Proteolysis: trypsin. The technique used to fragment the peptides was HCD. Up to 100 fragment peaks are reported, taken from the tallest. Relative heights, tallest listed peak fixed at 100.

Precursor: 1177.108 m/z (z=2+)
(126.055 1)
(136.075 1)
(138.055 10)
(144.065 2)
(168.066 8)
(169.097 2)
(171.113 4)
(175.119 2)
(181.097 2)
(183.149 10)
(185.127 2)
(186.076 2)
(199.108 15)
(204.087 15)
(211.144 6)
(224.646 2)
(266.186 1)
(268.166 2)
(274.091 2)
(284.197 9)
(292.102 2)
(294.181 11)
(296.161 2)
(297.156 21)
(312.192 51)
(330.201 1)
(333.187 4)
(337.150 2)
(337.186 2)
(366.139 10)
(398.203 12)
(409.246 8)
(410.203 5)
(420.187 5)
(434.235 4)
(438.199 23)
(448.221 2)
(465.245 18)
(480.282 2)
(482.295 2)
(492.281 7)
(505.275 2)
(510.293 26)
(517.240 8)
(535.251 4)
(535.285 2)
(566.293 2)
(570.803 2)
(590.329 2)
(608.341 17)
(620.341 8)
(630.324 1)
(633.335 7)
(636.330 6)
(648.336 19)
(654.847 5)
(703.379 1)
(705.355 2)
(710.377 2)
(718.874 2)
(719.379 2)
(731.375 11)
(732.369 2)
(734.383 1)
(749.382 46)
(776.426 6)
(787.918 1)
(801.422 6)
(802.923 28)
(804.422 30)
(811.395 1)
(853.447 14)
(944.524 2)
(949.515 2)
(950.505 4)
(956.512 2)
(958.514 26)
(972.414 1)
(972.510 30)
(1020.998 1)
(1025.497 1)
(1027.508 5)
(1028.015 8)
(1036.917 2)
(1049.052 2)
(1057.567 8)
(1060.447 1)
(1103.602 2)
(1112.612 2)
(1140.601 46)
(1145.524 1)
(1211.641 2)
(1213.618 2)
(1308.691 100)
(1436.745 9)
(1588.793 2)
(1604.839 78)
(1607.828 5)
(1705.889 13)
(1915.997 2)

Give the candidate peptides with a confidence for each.
[-17.0265]-QQPTPLTPAQPAPAPAPATTTGTR
Chance of being right: 0.99

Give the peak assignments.
internal PA: 169.097
internal PT-CO: 171.113
y(1): 175.119
internal PT-H2O: 181.097
internal PL-CO: 183.149
internal PT: 199.108
internal PL: 211.144
internal TPL-H2O: 294.181
internal PTP: 296.161
internal PAQ: 297.156
internal TPL: 312.192
y(3): 333.187
b(3): 337.150
internal PAPA: 337.186
internal TPAQ: 398.203
internal PTPL: 409.246
a(4): 410.203
b(4)-H2O: 420.187
y(4): 434.235
b(4): 438.199
internal PAQPA: 465.245
internal PLTPA: 480.282
internal PAPAPA: 505.275
internal PTPLT: 510.293
b(5)-H2O: 517.240
b(5): 535.251
y(5): 535.285
y(12) 2+: 570.803
internal PLTPAQ: 608.341
a(6): 620.341
b(6)-H2O: 630.324
y(6): 636.330
b(6): 648.336
y(14) 2+: 654.847
y(15) 2+: 718.874
y(15) 2+ isotope: 719.379
b(7)-H2O: 731.375
b(7): 749.382
y(17) 2+: 802.923
y(8): 804.422
y(18) 2+: 853.447
y(20)-H2O 2+: 949.515
y(20) 2+: 958.514
y(10): 972.510
y(22)-NH3 2+: 1049.052
y(22) 2+: 1057.567
y(12): 1140.601
y(13): 1211.641
b(12): 1213.618
y(14): 1308.691
y(15): 1436.745
y(17): 1604.839
y(18): 1705.889

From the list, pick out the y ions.
y1, y3, y4, y5, y6, y8, y10, y12, y13, y14, y15, y17, y18, y20 and y22.

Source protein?
Calcineurin-binding protein cabin-1 (CABIN1, Q9Y6J0), residues 1808 to 1831.

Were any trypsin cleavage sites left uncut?
The peptide contains none.

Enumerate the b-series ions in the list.
b3, b4, b5, b6, b7 and b12.